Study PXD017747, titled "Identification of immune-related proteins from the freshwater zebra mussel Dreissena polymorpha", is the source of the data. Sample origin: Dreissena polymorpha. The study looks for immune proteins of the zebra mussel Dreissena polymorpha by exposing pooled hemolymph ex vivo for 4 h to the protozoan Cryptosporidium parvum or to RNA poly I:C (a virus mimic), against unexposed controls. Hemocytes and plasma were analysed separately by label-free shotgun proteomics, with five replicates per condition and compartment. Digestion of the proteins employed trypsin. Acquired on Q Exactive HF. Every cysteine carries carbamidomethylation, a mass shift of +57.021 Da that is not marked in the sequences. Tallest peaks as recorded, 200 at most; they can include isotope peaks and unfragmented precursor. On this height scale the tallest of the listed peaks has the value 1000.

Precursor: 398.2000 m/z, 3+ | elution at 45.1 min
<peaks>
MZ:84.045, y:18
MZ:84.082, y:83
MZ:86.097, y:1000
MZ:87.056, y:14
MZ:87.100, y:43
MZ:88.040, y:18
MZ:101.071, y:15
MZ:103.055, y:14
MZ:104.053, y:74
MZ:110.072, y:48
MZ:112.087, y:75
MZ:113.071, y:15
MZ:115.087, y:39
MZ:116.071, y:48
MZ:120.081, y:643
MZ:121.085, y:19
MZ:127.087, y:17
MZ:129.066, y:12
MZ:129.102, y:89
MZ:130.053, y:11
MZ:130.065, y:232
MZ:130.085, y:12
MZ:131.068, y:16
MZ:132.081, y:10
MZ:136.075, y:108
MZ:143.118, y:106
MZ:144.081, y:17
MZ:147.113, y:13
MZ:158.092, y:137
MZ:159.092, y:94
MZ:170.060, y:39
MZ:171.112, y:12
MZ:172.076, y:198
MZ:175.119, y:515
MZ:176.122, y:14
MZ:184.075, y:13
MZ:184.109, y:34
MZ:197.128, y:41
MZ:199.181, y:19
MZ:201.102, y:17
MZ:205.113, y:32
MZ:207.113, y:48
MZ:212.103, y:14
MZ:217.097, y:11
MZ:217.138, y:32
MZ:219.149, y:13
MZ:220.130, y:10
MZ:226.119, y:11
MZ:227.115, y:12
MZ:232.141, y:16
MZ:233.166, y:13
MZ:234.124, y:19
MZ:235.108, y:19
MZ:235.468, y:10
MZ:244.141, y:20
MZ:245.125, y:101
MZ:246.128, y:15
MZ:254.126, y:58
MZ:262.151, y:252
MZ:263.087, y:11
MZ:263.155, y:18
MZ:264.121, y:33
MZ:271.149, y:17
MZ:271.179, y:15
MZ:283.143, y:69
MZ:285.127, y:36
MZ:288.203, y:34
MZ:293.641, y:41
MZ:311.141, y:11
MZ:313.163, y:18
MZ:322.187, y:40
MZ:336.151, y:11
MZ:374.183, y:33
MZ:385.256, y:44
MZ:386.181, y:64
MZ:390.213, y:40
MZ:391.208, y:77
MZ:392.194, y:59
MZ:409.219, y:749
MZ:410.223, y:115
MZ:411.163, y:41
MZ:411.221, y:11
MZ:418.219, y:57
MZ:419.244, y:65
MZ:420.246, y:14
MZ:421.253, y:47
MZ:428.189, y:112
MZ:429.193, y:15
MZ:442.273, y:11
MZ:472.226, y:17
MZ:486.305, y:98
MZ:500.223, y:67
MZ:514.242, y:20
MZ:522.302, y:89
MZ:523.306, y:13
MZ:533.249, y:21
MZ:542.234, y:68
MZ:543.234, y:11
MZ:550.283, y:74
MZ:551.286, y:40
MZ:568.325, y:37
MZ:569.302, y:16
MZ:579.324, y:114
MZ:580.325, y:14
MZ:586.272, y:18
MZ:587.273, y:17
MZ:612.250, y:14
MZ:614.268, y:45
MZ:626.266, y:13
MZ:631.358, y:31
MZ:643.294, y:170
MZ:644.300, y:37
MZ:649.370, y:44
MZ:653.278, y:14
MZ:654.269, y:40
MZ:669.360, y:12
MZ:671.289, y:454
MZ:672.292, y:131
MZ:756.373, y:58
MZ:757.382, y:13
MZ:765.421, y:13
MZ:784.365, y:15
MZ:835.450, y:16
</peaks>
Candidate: (ac)-NRDWGIFSR
How sure: 75%
Precursor neutral mass: 1191.578 Da
Marked peaks: 86.097 L/I immonium | 87.056 N immonium | 87.100 L/I immonium isotope | 88.040 D immonium | 112.087 R-NH3 immonium | 120.081 F immonium | 121.085 F immonium isotope | 129.066 a1 | 143.118 internal GI-CO | 158.092 y1-NH3 | 159.092 W immonium | 171.112 internal GI | 175.119 y1 | 176.122 y1 isotope | 205.113 y3++ | 207.113 internal FS-CO | 217.097 internal FS-H2O | 235.108 internal FS | 244.141 y2-H2O | 245.125 y2-NH3 | 246.128 y2-NH3 isotope | 262.151 y2 | 263.155 y2 isotope | 313.163 b2 | 336.151 b5++ | 391.208 y3-H2O | 392.194 parent-H2O+++ | 409.219 y3 | 410.223 y3 isotope | 411.163 b3-NH3 | 428.189 b3 | 429.193 b3 isotope | 522.302 y4 | 523.306 y4 isotope | 579.324 y5 | 580.325 y5 isotope | 586.272 a4 | 614.268 b4 | 643.294 a5 | 644.300 a5 isotope | 653.278 b5-H2O | 671.289 b5 | 672.292 b5 isotope | 756.373 a6 | 757.382 a6 isotope | 784.365 b6